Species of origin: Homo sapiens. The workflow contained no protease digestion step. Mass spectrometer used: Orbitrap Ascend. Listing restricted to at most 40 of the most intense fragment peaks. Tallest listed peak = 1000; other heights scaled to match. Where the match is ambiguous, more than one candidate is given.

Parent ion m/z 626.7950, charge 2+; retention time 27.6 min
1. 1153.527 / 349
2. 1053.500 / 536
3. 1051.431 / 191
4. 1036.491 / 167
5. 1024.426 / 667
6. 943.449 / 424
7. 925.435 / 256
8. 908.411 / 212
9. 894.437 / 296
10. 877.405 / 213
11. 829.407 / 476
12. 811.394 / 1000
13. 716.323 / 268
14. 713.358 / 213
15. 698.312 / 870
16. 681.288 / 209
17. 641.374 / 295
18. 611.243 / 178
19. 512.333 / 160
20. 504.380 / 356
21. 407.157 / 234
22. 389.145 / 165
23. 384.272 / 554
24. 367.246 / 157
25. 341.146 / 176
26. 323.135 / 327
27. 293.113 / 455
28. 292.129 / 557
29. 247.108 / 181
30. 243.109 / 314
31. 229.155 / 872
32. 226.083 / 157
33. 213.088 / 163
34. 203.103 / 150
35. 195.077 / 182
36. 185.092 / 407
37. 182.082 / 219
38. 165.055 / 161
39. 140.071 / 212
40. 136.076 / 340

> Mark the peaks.
136.076: immonium Y | 182.082: y1 | 203.103: a2 | 213.088: b2-H2O | 243.109: int. QN | 292.129: y2-H2O | 293.113: y2-NH3 | 341.146: b3-H2O | 407.157: y3-NH3 | 698.312: b6-H2O | 716.323: b6 | 811.394: b7-H2O | 829.407: b7 | 877.405: y7-NH3 | 894.437: y7 | 925.435: b8-H2O | 943.449: b8 | 1053.500: b9-H2O

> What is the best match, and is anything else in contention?
ETQNKDINQY - 99%

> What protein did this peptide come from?
Zinc finger MIZ domain-containing protein 1 (ZMIZ1, Q9ULJ6), residues 308 to 317.

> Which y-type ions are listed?
y1 and y7.

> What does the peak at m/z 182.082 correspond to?
m/z 182.082, ion y1, the last residue (Y), charge 1+.

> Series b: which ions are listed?
b6, b7 and b8.